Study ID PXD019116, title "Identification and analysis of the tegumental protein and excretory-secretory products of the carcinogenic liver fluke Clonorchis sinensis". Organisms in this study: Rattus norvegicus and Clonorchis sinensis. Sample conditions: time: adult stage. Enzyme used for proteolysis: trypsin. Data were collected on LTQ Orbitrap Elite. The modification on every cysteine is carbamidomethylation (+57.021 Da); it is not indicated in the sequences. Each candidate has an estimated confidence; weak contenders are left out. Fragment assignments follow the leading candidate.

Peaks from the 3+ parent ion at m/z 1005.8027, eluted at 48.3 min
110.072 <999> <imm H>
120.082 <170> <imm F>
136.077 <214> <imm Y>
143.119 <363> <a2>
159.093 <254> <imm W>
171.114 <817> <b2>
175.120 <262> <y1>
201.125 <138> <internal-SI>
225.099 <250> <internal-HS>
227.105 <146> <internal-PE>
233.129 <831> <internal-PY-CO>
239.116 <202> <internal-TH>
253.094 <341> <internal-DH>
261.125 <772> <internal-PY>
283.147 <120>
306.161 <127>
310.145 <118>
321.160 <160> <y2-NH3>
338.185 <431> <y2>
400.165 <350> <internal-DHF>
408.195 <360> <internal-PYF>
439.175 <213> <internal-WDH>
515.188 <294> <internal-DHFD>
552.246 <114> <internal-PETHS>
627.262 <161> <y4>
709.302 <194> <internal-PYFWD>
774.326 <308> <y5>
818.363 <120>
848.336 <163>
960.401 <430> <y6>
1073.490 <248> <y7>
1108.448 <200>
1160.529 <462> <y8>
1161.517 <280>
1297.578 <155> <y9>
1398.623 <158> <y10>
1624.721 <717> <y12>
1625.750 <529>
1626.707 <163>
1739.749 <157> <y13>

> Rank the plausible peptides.
VAIPYFWDHFDPETHSIWFCEYR, high

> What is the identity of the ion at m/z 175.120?
Peak at m/z 175.120, assigned y1: the last residue (R), charge 1+.

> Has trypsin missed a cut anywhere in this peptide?
The peptide contains none.

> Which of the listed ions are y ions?
y1, y2, y4, y5, y6, y7, y8, y9, y10, y12 and y13.

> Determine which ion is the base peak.
You are looking at imm H at m/z 110.072, which corresponds to the immonium ion of histidine.